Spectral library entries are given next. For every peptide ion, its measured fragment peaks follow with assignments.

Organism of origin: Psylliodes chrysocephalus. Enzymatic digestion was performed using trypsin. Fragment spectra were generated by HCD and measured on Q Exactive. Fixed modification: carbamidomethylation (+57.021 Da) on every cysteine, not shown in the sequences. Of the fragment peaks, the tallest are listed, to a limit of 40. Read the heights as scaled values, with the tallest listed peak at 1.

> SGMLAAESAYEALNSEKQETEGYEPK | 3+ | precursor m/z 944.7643
[
1187.048 [1.00] "y21^2+"
1222.563 [0.87] "y22^2+"
276.101 [0.87] "b3"
244.166 [0.63] "y2"
1023.940 [0.61]
244.093 [0.59]
1151.528 [0.55] "y20^2+"
1087.002 [0.53] "y19^2+"
1023.441 [0.39]
1080.483 [0.38] "y9"
1054.528 [0.36]
1116.000 [0.35]
1053.527 [0.28]
329.182 [0.28]
460.223 [0.28] "b5"
1043.484 [0.26] "y18^2+"
942.411 [0.26]
1007.966 [0.25] "y17^2+"
389.184 [0.24] "b4"
315.129 [0.24]
861.902 [0.21]
873.524 [0.21]
1279.105 [0.21] "y23^2+"
1237.546 [0.21]
593.294 [0.20] "y5"
384.225 [0.19]
231.080 [0.18]
941.909 [0.18]
351.203 [0.17]
1538.699 [0.15] "y13"
355.199 [0.15] "y3-18"
442.212 [0.15] "b5-18"
1178.526 [0.15] "y21-17^2+"
361.191 [0.14] "a4"
1722.799 [0.14]
583.233 [0.14]
432.227 [0.14] "a5"
926.436 [0.14] "y16^2+"
415.200 [0.13]
531.259 [0.13] "b6"
]
Certainty: very strong

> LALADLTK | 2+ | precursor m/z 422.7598
[
86.097 [1.00] "Imm-L/I"
157.133 [0.44] "a2"
185.128 [0.32] "b2"
660.392 [0.15] "y6"
547.309 [0.10] "y5"
147.113 [0.09] "y1"
731.428 [0.07] "y7"
136.076 [0.07]
248.160 [0.06] "y2"
72.081 [0.06]
129.102 [0.06] "y1-18"
300.155 [0.05] "LAD internal"
84.081 [0.05] "Imm-K-17"
361.244 [0.04] "y3"
70.066 [0.04]
476.269 [0.04] "y4"
175.119 [0.04]
130.086 [0.04] "y1-17"
120.081 [0.04]
199.180 [0.04]
110.072 [0.03]
185.164 [0.03]
201.122 [0.02]
330.699 [0.02] "y6^2+"
413.244 [0.02]
371.192 [0.02] "ALAD internal"
197.129 [0.02] "LT-18 internal"
84.045 [0.02]
230.149 [0.02] "y2-18"
288.203 [0.02]
204.134 [0.02]
397.190 [0.02]
88.040 [0.02] "Imm-D"
401.287 [0.02]
385.246 [0.01]
215.139 [0.01] "LT internal"
401.207 [0.01]
514.288 [0.01]
74.061 [0.01] "Imm-T"
143.118 [0.01]
]
Certainty: very strong

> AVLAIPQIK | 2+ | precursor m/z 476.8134
[
86.097 [1.00] "Imm-L/I"
227.175 [0.67]
143.118 [0.63] "a2"
485.308 [0.62] "y4"
199.180 [0.60]
614.351 [0.54]
171.113 [0.42] "b2"
727.437 [0.21]
669.430 [0.18] "y6"
782.514 [0.16] "y7"
307.678 [0.16]
72.081 [0.14] "Imm-V"
226.119 [0.14] "PQ internal"
598.392 [0.13] "y5"
70.066 [0.13] "Imm-P"
284.198 [0.12] "b3"
185.128 [0.12] "LA internal"
120.081 [0.11]
147.113 [0.09] "y1"
339.202 [0.09] "IPQ internal"
136.075 [0.08]
284.124 [0.08]
133.061 [0.08]
355.235 [0.07] "b4"
397.206 [0.07]
364.221 [0.07]
157.134 [0.07] "LA-28 internal"
468.244 [0.07]
283.145 [0.06]
129.102 [0.05] "y1-18"
260.196 [0.05] "y2"
517.295 [0.05]
573.280 [0.04]
239.175 [0.04]
183.149 [0.04]
185.165 [0.04]
392.211 [0.03]
159.092 [0.03]
398.203 [0.03]
244.108 [0.03]
]
Certainty: very strong

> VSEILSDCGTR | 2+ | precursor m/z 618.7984
[
808.362 [1.00] "y7"
695.278 [0.89] "y6"
298.139 [0.61] "b3-18"
316.150 [0.42] "b3"
921.445 [0.35] "y8"
493.219 [0.28] "y4"
187.108 [0.23] "b2"
169.097 [0.21] "b2-18"
330.166 [0.20] "SEI internal"
608.245 [0.18] "y5"
1137.512 [0.18] "y10"
1050.488 [0.17] "y9"
429.235 [0.16] "b4"
159.113 [0.16] "a2"
401.239 [0.14] "a4"
217.082 [0.14] "SE internal"
86.097 [0.13] "Imm-L/I"
215.139 [0.13] "EI-28 internal"
102.055 [0.11] "Imm-E"
199.071 [0.10] "SE-18 internal"
243.134 [0.09] "EI internal"
443.249 [0.08] "SEIL internal"
1138.531 [0.07]
175.119 [0.06] "y1"
197.128 [0.05]
333.186 [0.05] "y3"
199.180 [0.05] "IL-28 internal"
404.683 [0.04] "y7^2+"
411.224 [0.04] "b4-18"
189.087 [0.04] "SE-28 internal"
227.176 [0.04] "IL internal"
270.144 [0.04]
790.350 [0.03] "y7-18"
425.238 [0.03]
821.428 [0.03]
312.156 [0.03] "SEI-18 internal"
677.263 [0.03] "y6-18"
89.814 [0.02]
1032.484 [0.02] "y9-18"
384.212 [0.02]
]
Certainty: very strong

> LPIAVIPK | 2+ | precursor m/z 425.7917
[
369.249 [1.00] "y7^2+"
86.097 [0.97] "Imm-L/I"
183.149 [0.67] "a2"
70.066 [0.59] "Imm-P"
244.165 [0.47] "y2"
211.144 [0.39] "b2"
144.081 [0.36]
120.081 [0.31]
527.355 [0.22] "y5"
147.113 [0.17] "y1"
72.081 [0.17] "Imm-V"
381.249 [0.17] "PIAV internal"
129.102 [0.16] "y1-18"
84.081 [0.14] "Imm-K-17"
136.076 [0.12]
640.440 [0.11] "y6"
494.334 [0.09] "b5"
130.086 [0.08] "y1-17"
313.702 [0.08]
226.155 [0.08] "y2-18"
110.072 [0.08]
284.196 [0.07] "IAV internal"
282.180 [0.07] "PIA internal"
199.181 [0.06]
104.053 [0.06]
357.249 [0.06] "y3"
175.119 [0.05]
171.092 [0.05]
285.195 [0.05]
182.060 [0.04]
172.108 [0.04]
74.061 [0.04]
185.128 [0.04] "IA internal"
197.128 [0.04]
143.118 [0.04]
158.092 [0.04]
215.113 [0.04]
737.490 [0.04] "y7"
173.128 [0.03]
115.087 [0.03]
]
Certainty: very strong